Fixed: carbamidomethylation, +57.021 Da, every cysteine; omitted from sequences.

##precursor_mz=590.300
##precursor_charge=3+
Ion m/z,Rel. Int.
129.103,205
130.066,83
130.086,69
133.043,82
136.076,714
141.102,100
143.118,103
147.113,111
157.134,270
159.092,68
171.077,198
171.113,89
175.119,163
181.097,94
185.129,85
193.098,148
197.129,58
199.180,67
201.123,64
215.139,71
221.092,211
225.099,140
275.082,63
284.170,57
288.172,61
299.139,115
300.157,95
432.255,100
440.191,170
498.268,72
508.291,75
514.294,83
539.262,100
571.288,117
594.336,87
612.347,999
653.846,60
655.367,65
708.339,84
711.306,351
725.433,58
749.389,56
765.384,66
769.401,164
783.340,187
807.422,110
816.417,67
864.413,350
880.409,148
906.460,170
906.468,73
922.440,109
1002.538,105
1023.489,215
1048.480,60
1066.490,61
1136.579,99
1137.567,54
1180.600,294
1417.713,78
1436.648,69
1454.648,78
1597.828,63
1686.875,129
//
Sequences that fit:
1) YGLEGILTDVHTGEHK: 99%
Formula: C78H121N21O26
Bond coverage: 10 of 15
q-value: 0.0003
Observed mass: 1767.878 Da
Matched peaks: 129.103 [y1-H2O], 130.086 [y1-NH3], 136.076 [immonium Y], 147.113 [y1], 193.098 [a2], 221.092 [b2], 284.170 [y2], 300.157 [GLE internal], 571.288 [y5], 653.846 [y12 2+], 708.339 [y6], 807.422 [y7], 922.440 [y8], 1023.489 [y9], 1136.579 [y10], 1137.567 [y10 13C], 1180.600 [b11-H2O], 1417.713 [y13-H2O]

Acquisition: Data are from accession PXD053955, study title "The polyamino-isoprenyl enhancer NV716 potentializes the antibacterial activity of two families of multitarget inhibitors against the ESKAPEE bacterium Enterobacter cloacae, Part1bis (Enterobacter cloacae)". organism=Enterobacter cloacae. Experimental condition: strain: ATCC 23355; material: cell lysate; extract: streptavidin enrichment of click-labelled proteins. Digestion enzyme: trypsin. Instrument used: Q Exactive Plus. Fragments with a clear isotope pattern were recalculated as singly charged ions.